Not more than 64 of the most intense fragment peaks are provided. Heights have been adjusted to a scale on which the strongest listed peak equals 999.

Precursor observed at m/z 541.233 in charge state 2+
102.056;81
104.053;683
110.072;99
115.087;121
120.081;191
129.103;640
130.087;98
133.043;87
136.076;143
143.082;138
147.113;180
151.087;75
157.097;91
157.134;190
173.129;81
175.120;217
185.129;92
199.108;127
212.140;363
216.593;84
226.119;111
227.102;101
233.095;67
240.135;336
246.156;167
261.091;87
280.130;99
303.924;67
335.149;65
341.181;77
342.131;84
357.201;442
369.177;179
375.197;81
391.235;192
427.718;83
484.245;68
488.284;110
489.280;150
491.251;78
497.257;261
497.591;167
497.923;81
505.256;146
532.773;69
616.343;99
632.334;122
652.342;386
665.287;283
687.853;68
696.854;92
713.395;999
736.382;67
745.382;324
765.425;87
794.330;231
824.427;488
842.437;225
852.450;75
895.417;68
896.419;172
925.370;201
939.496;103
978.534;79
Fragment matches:
104.053	immonium M
129.103	a2
665.287	y5
794.330	y6
175.120	y1
925.370	y7
505.256	y4
157.097	b2
133.043	immonium C(cam)
102.056	immonium E
335.149	y2
Best hit: GVMEC[+57.0215]GIC[+57.0215]R
Confidence in the match: 99%
Lower-ranked matches: nothing close
Elemental formula: C41H72N14O14S3; Calculated mass: 1080.4515 Da; Backbone bonds with an ion: 6 of 8; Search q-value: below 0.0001; Source protein: Integrin beta-2 (Itgb2, P11835); Protein's organism: Mus musculus

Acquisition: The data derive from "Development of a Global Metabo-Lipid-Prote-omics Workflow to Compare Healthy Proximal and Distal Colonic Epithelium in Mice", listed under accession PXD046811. Source species: Mus musculus. For digestion, trypsin was used. Which instrument and fragmentation? Q Exactive HF-X and HCD.